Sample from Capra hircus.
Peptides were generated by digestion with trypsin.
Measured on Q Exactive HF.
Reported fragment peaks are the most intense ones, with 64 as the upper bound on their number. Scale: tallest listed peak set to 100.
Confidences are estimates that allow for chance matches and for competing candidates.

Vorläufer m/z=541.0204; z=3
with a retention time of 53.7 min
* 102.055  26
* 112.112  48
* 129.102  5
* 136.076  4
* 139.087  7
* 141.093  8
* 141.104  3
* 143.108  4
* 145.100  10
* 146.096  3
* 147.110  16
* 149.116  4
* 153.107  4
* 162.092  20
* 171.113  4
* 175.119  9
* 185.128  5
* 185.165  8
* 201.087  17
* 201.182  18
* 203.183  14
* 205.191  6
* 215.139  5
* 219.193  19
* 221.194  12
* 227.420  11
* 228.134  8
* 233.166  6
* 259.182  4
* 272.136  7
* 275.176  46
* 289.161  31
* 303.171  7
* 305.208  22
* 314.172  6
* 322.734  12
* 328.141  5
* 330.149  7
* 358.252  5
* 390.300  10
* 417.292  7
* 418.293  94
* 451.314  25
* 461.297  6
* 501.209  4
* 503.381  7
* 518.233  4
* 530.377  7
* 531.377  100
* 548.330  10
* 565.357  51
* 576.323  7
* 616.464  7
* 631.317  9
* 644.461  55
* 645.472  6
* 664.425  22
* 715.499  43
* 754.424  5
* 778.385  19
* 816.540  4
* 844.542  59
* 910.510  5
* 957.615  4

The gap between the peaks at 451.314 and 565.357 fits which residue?
gap=114.043; residue=asparagine (N); residue mass=114.043

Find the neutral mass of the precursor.
1620.039 Da, which is the difference m/z − 1.00728 multiplied by 3.

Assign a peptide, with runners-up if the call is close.
[iTRAQ8plex]-IIIAEIVNK[iTRAQ8plex], probability 99%

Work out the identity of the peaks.
- b2, 531.377
- b1, 418.293
- b5, 844.542
- b3, 644.461
- y2, 565.357
- b4, 715.499
- imm E, 102.055
- y1, 451.314
- intact tag, 305.208
- y3, 664.425
- internal-AE, 201.087
- a1, 390.300
- y2-NH3, 548.330
- a2, 503.381
- a3, 616.464
- internal-IA, 185.128
- b6, 957.615
- a5, 816.540

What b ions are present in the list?
b1, b2, b3, b4, b5 and b6.

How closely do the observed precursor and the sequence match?
Theory gives m/z 541.0218; the error is then -2.6 ppm.